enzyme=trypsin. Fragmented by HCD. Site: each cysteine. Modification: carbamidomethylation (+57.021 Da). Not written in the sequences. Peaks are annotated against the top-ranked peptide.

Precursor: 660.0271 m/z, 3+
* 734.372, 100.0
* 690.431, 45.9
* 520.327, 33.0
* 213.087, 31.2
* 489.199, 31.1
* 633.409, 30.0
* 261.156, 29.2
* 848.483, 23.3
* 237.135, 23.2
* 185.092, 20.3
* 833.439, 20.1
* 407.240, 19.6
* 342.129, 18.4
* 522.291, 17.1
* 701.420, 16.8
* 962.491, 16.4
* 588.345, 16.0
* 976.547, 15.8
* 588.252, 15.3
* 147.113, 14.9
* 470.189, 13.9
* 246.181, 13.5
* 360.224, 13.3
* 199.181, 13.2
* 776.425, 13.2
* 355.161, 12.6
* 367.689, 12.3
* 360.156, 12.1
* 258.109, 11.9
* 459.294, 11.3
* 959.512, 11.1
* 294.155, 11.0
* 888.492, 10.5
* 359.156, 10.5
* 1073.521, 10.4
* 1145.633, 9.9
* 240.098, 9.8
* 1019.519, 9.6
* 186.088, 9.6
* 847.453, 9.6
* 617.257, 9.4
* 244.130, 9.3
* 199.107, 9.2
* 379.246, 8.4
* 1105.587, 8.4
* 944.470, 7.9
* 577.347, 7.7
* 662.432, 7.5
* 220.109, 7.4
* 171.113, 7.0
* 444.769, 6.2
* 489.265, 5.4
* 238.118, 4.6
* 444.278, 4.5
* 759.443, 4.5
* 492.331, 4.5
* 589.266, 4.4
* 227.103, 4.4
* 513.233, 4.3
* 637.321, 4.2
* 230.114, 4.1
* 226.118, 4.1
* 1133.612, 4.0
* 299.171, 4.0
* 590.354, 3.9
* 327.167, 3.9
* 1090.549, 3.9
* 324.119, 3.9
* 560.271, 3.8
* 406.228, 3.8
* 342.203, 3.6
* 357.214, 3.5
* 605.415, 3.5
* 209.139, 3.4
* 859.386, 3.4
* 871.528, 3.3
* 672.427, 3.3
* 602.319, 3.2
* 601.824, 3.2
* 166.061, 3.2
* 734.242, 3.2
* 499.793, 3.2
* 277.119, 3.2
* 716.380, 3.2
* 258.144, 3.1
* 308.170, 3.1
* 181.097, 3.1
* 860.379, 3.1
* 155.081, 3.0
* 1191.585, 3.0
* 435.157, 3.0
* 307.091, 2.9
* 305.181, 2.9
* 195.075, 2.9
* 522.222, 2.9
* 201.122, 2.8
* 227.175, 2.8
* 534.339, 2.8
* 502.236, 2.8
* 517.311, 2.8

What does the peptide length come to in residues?
It has 18 residues.

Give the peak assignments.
{"147.113": "y1", "246.181": "y2", "522.291": "y4", "637.321": "y5", "734.372": "y6", "367.689": "y6^2", "833.439": "y7", "962.491": "y8", "1090.549": "y9", "1191.585": "y10", "237.135": "b2", "294.155": "b3", "407.240": "b4", "520.327": "b5", "633.409": "b6", "690.431": "b7", "444.769": "b9^2", "1145.633": "b11", "357.214": "y3-18", "944.470": "y8-18", "1073.521": "y9-17", "672.427": "b7-18", "499.793": "b10-18^2", "209.139": "a2", "379.246": "a4", "492.331": "a5", "605.415": "a6", "662.432": "a7", "155.081": "int. GP", "171.113": "int. GL", "181.097": "int. PT-18", "185.092": "int. PD-28", "199.107": "int. PT", "199.181": "int. LI-28", "213.087": "int. PD", "227.175": "int. LI", "230.114": "int. TQ", "240.098": "int. QE-18", "258.109": "int. QE", "277.119": "int. FE", "308.170": "int. HGL", "327.167": "int. PTQ", "359.156": "int. TQE", "360.156": "int. PDF", "489.199": "int. PDFE"}

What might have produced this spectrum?
VHGLILGPTQEVPDFEVK
Confidence in the match: 99%
Other candidates: none close

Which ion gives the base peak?
mz=734.372; ion=y6; description=the last 6 residues (PDFEVK), charge 1+

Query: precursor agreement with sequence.
The calculated m/z is 660.0263, so the error is +1.2 ppm.